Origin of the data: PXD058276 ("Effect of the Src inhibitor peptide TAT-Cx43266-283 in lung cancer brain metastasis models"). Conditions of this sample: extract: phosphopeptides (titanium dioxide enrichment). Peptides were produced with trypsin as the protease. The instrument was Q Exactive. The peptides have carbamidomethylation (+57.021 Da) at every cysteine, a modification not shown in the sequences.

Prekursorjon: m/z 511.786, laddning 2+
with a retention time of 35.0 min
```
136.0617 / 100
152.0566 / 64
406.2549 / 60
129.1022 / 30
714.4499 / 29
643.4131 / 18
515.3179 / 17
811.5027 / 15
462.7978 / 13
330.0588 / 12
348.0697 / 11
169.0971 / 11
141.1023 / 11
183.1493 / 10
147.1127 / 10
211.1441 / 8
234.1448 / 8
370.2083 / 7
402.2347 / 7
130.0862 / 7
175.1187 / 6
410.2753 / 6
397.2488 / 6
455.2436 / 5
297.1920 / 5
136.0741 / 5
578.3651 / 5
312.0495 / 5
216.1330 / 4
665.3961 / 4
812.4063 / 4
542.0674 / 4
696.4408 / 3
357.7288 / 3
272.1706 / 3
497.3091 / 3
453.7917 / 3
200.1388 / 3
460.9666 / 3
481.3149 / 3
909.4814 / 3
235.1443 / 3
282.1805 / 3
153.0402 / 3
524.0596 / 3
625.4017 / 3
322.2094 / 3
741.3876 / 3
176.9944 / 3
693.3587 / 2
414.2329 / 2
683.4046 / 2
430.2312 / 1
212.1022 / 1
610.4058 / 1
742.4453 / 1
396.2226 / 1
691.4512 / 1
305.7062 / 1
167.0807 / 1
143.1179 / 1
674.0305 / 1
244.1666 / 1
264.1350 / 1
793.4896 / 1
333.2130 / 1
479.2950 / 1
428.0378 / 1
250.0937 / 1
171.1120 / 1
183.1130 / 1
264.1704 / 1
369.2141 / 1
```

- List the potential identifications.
  LPAKLS(ph)VSK
Chance of being right: 99%

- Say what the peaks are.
  129.10 [y1-18], 130.09 [y1-17], 141.10 [internal PA-28], 147.11 [y1], 169.10 [internal PA], 183.15 [a2], 200.14 [internal AK], 211.14 [b2], 216.13 [y2-18], 234.14 [y2], 264.17 [b3-18], 282.18 [b3], 297.19 [internal PAK], 322.21 [y6-98(2+)], 333.21 [y3], 357.73 [y7-98(2+)], 402.23 [y4-98], 406.25 [y8-98(2+)], 410.28 [b4], 455.24 [y8(2+)], 462.80 [prec-98(2+)], 515.32 [y5-98], 643.41 [y6-98], 691.45 [b7-98], 714.45 [y7-98], 741.39 [y6], 811.50 [y8-98], 909.48 [y8]

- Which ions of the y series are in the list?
  y1, y2, y3, y6 and y8.

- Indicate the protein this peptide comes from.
  Caveolae-associated protein 1 (Cavin1, O54724), residues 164 to 172.